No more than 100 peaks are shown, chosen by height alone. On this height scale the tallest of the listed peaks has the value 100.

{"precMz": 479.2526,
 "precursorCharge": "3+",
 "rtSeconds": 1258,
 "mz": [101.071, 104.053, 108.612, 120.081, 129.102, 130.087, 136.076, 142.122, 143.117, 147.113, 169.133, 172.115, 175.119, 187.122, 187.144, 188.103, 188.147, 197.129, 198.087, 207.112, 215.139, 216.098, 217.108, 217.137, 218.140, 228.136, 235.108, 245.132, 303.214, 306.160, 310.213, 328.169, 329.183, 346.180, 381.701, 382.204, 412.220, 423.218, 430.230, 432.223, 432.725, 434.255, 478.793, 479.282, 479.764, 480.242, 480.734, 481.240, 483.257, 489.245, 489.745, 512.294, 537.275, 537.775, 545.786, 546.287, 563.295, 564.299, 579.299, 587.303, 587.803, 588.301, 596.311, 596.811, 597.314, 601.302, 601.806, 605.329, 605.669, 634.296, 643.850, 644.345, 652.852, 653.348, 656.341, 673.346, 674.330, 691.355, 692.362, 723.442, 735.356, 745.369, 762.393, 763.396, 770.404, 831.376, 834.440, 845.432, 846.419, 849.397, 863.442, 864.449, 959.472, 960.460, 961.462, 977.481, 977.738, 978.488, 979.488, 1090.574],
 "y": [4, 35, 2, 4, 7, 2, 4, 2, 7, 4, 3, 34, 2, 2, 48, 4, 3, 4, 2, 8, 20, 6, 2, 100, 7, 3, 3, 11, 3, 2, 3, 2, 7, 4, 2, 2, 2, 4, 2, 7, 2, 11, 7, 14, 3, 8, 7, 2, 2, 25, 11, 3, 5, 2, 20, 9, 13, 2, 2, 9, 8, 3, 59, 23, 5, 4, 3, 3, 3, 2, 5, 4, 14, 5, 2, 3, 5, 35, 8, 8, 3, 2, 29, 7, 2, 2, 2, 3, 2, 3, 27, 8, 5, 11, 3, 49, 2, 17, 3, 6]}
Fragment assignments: 101.07 -> immonium Q, 104.05 -> immonium M, 129.10 -> y1-H2O, 130.09 -> y1-NH3, 147.11 -> y1, 187.14 -> int IT-CO, 188.10 -> int NT-CO, 188.15 -> int IT-CO 13C, 197.13 -> int IT-H2O, 198.09 -> int NT-H2O, 215.14 -> int IT, 216.10 -> int NT, 217.14 -> a2, 218.14 -> a2 13C, 228.14 -> int LN, 245.13 -> b2, 303.21 -> y2, 328.17 -> b3-H2O, 329.18 -> int TLN, 346.18 -> b3, 381.70 -> y6^2, 423.22 -> y7-H2O^2, 430.23 -> int TLNT, 432.22 -> y7^2, 432.73 -> y7^2 13C, 434.26 -> y3, 489.25 -> y8^2, 489.75 -> y8^2 13C, 537.28 -> y9-NH3^2, 537.78 -> y9-NH3^2 13C, 545.79 -> y9^2, 546.29 -> y9^2 13C, 563.30 -> y4, 564.30 -> y4 13C, 587.30 -> y10-H2O^2, 587.80 -> y10-H2O^2 13C, 588.30 -> y10-H2O^2 13C2, 596.31 -> y10^2, 596.81 -> y10^2 13C, 597.31 -> y10^2 13C2, 643.85 -> y11-H2O^2, 644.35 -> y11-H2O^2 13C, 652.85 -> y11^2, 653.35 -> y11^2 13C, 656.34 -> b6-H2O, 673.35 -> y5-H2O, 674.33 -> y5-NH3, 691.36 -> y5, 692.36 -> y5 13C, 745.37 -> y6-NH3, 762.39 -> y6, 763.40 -> y6 13C, 845.43 -> y7-H2O, 846.42 -> y7-NH3, 863.44 -> y7, 864.45 -> y7 13C, 959.47 -> y8-H2O, 960.46 -> y8-NH3, 961.46 -> y8-NH3 13C, 977.48 -> y8, 978.49 -> y8 13C, 979.49 -> y8 13C2, 1090.57 -> y9
What it could be:
1) MITLNTAQEMRK	near certain, 99%
Modified residues: none; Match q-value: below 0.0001; From protein: N-acylglucosamine 2-epimerase (Amuc_1947, B2UNP4); Residues whose order the peaks leave open: none

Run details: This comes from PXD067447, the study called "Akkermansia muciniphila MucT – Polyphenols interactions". The material is from Akkermansia muciniphila ATCC BAA-835. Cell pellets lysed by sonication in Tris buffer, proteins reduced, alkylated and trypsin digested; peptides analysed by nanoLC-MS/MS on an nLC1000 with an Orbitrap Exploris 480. Sample details: strain: MucT (ATCC BAA-835); material: cells; medium: basal medium; treatment: vehicle control; time: 21 h. Digestion: trypsin. Instrument = Orbitrap Exploris 480; fragmentation = HCD.